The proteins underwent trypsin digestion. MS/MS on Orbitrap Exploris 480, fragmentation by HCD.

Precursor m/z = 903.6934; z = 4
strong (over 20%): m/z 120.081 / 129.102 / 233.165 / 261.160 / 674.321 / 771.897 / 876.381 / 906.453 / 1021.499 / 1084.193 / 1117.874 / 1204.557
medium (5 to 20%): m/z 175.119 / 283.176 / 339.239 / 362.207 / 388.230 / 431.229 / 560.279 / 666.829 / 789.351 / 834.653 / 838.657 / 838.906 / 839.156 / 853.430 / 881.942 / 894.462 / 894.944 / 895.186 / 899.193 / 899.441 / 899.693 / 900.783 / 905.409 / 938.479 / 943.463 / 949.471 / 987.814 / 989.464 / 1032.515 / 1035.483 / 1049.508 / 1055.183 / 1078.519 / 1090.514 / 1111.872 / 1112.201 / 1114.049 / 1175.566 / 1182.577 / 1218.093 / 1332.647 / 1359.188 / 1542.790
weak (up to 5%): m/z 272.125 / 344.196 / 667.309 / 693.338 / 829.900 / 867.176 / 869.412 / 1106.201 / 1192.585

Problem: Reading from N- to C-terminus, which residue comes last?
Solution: R, that is, arginine.

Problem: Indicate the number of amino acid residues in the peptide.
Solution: The peptide is 33 residues long.

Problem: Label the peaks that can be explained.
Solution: 175.119: y1 +R | 388.230: y3 +VN | 560.279: y5 +GD | 674.321: y6 +N | 789.351: y7 +D | 876.381: y8 +S | 989.464: y9 +L | 1090.514: y10 +T | 1204.557: y11 +N | 1332.647: y12 +K | 666.829: y12++ | 1542.790: y14 +PL | 771.897: y14++ | 853.430: y15++ +Y | 881.942: y16++ +G | 938.479: y17++ +I | 1032.515: y19++ +GM | 1114.049: y20++ +Y | 1182.577: y21++ +H | 1218.093: y22++ +A | 1359.188: y25++ +PGK | 906.453: y25+++ | 949.471: y26+++ +E | 987.814: y27+++ +D | 1021.499: y28+++ +T | 1055.183: y29+++ +T | 1084.193: y30+++ +S | 1117.874: y31+++ +T | 838.657: y31++++ | 261.160: b2 +FL | 362.207: b3 +T | 693.338: b13++ | 1035.483: b19++ | 344.196: b3-H2O | 431.229: b4-H2O | 233.165: a2 | 899.193: prec-H2O++++ | 899.441: prec-NH3++++ | 272.125: int. GDV | 283.176: int. PGK | 339.239: int. PLK | 120.081: imm F | 838.906: y31++++ isotope | 839.156: y31++++ 2nd isotope | 899.693: prec-NH3++++ isotope

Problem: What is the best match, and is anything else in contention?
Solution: FLTSTTDEPGKAHYGMIGYPLKNTLSDNGDVNR
Estimated confidence: 0.99